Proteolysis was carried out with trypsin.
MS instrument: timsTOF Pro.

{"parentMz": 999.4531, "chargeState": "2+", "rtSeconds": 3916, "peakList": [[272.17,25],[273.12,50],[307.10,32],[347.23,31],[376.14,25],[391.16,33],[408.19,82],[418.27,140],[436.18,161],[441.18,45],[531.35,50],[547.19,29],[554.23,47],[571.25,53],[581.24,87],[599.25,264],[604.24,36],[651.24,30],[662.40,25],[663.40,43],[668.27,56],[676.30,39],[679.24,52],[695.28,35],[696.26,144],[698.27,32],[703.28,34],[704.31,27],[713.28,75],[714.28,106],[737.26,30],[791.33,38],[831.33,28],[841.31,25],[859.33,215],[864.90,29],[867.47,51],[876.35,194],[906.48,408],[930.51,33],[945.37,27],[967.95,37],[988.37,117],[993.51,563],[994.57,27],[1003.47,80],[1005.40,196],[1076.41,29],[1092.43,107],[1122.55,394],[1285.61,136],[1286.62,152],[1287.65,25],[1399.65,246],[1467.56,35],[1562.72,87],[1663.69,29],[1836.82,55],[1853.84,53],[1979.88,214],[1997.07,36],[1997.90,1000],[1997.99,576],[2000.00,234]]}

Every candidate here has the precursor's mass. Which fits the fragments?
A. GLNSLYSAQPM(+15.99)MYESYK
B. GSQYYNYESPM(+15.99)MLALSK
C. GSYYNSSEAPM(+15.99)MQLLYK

B. Number of matched b and y ions: 0 for A, 18 for B and 1 for C.

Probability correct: 0.90
Other contenders: GSQYYNYESPMM(+15.99)LALSK, probability 0.10
Peaks accounted for (top candidate): 273.12 b3, 347.23 y3, 408.19 a4, 418.27 y4, 436.18 b4, 441.18 int. YYN, 531.35 y5, 571.25 a5, 581.24 b5-H2O, 599.25 b5, 604.24 int. YYNY, 695.28 b6-H2O, 696.26 b6-NH3, 713.28 b6, 859.33 b7-NH3, 876.35 b7, 906.48 y8, 988.37 b8-NH3, 993.51 y9, 1005.40 b8, 1092.43 b9, 1122.55 y10, 1285.61 y11, 1286.62 y11 isotope, 1399.65 y12, 1467.56 b12, 1562.72 y13, 1836.82 y15-NH3, 1853.84 y15, 1997.90 p